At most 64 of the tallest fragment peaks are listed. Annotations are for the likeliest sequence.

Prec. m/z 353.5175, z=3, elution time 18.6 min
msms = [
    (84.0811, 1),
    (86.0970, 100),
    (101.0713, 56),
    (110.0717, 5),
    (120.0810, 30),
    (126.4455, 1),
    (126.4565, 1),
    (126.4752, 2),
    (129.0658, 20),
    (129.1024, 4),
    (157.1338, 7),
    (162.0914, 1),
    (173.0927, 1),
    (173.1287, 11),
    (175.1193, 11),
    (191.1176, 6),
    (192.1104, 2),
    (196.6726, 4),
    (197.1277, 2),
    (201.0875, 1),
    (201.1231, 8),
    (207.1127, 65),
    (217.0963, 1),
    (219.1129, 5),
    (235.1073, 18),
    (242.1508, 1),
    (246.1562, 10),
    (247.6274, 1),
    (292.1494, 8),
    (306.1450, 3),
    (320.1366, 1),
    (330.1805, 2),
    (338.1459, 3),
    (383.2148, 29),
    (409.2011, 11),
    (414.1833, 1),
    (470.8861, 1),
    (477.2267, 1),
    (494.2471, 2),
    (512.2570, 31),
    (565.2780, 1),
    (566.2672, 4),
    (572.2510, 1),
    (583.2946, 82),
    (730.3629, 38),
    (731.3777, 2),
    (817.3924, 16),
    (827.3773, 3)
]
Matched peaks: Imm-L/I (86.10) | y5+ (583.29) | internal SF-CO (207.11) | a2+ (101.07) | y6+ (730.36) | y4+ (512.26) | Imm-F (120.08) | y3+ (383.21) | b2+ (129.07) | internal SF (235.11) | y7+ (817.39) | y1+ (175.12) | internal LS-CO (173.13) | y7++ (409.20) | y2+ (246.16) | internal LS (201.12) | y5++ (292.15) | internal FA-CO (191.12) | internal FA (219.11) | Imm-H (110.07) | y5-NH3+ (566.27) | internal SFA (306.15) | internal AEH (338.15) | y3++ (192.11) | y4-H2O+ (494.25) | y4-H2O++ (247.63) | y5-H2O+ (565.28) | internal SF-H2O (217.10) | b3+ (242.15) | internal AE (201.09) | internal AEH-H2O (320.14) | internal AE-CO (173.09)
Hits:
1) GALSFAEHAR, 99%
Mods: none | Elemental formula: C46H71N15O14 | Explained intensity: 94% | Cleavages seen: 8 of 9 | Species: Sordaria macrospora | Precursor neutral mass: 1057.531 Da

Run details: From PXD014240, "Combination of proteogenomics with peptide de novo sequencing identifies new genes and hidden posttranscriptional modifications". Organism(s): Sordaria macrospora. Sample details: strain: R19027 (wild type); genotype: wild type; genome: PRJNA391581; material: mycelium; time: 7 days; medium: BMM liquid medium; method: trypsin digestion, pH 8. Protein digestion was performed with trypsin.